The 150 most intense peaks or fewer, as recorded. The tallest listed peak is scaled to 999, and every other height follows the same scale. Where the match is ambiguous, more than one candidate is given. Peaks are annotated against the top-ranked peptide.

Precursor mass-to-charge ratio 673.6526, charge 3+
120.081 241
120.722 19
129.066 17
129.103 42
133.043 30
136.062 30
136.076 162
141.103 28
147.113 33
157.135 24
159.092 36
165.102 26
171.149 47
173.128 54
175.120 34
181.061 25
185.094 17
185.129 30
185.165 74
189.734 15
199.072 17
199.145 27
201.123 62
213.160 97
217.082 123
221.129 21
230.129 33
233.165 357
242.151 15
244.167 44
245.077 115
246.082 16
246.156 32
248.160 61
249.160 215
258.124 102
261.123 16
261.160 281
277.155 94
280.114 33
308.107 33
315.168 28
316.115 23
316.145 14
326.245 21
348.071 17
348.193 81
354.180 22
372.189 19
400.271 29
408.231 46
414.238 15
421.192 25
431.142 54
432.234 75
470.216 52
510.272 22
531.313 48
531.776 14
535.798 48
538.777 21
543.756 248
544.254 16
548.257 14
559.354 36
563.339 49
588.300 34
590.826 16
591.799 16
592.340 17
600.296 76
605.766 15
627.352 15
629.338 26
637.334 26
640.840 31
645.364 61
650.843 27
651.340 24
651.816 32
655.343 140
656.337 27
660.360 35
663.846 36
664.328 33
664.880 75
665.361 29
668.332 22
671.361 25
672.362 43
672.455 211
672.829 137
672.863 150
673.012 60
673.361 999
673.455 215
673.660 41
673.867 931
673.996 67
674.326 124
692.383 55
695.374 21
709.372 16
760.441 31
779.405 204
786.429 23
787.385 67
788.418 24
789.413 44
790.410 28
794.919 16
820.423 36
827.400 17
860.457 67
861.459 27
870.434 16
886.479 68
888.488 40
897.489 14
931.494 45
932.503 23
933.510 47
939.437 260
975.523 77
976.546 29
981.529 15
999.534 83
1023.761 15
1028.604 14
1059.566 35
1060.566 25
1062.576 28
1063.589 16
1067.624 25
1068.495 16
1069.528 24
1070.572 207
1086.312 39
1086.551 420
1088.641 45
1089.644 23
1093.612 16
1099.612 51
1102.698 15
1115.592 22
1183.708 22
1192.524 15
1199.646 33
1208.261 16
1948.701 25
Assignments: 159.092 = Imm-W, 175.120 = y1, 217.082 = a2, 245.077 = b2, 246.082 = b2 13C, 246.156 = y2, 316.115 = b3, 431.142 = b4, 432.234 = y3, 531.313 = y4, 660.360 = y5, 673.660 = parent³⁺, 673.996 = parent³⁺ 13C, 674.326 = parent³⁺ 13C2, 786.429 = y13-NH3²⁺, 789.413 = y6, 790.410 = y6 13C, 794.919 = y13²⁺, 860.457 = y7, 861.459 = y7 13C, 931.494 = y8, 932.503 = y8 13C, 1059.566 = y9, 1060.566 = y9 13C
Rank 1: DEADLSSK[+114.0429]QAAEEVWAR
Conf.: high
PTMs: a diglycine remnant of ubiquitin on K8; Elemental formula: C84H131N25O33; Calculated monoisotopic mass: 2017.9341 Da; Error: +0.9 ppm; Cleavages seen: 12 of 16; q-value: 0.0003; Protein's organism: Homo sapiens; Measured neutral mass: 2017.936 Da

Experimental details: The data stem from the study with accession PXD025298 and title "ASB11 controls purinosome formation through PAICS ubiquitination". Sample from Homo sapiens. Recorded for this sample: material: kidney cells; treatment: proteasome inhibitor MG132; dose: 1 mM; time: 16 hours; medium: SILAC DMEM with 10% dialyzed fetal bovine serum; extract: K-ε-GG ubiquitin remnant peptide enrichment; method: SILAC (heavy Arg10/Lys6 vs light), Orbitrap Elite; silac mix: ASB11 overexpression (heavy) vs empty vector (light). For digestion, trypsin was used. The method of fragmentation was HCD.